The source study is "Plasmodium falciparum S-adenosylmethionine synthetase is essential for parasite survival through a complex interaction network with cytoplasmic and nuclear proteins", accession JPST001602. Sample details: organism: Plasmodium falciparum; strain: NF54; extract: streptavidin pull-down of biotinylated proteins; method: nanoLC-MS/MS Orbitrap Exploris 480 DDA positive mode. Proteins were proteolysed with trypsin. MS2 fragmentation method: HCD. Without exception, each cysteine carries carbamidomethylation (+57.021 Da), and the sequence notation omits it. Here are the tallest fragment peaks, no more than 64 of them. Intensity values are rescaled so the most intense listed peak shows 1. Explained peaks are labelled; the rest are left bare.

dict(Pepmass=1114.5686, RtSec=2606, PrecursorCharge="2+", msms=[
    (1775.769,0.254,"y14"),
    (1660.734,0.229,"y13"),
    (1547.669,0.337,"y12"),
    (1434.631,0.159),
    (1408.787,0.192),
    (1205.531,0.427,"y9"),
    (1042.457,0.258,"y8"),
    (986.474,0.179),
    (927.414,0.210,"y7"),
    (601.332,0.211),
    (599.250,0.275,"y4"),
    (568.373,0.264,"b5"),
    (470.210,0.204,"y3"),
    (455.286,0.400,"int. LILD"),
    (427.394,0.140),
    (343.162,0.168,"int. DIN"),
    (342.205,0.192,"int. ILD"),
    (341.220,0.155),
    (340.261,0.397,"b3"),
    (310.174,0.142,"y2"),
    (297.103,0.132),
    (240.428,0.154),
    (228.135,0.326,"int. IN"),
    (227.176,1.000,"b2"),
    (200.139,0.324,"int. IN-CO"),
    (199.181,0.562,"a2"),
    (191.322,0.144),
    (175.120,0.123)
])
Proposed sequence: ILILDINDIYDNTIECYK
Confidence in the match: near certain
Mods: only the fixed ones
Chemical formula: C100H158N22O33S
Precursor mass error: +6.5 ppm
Share of listed intensity explained: 79%
Bond coverage: 11 of 17
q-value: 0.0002
Measured neutral mass: 2227.123 Da
Order not shown by the fragments: N7-I9, N12-I14, Y17-K18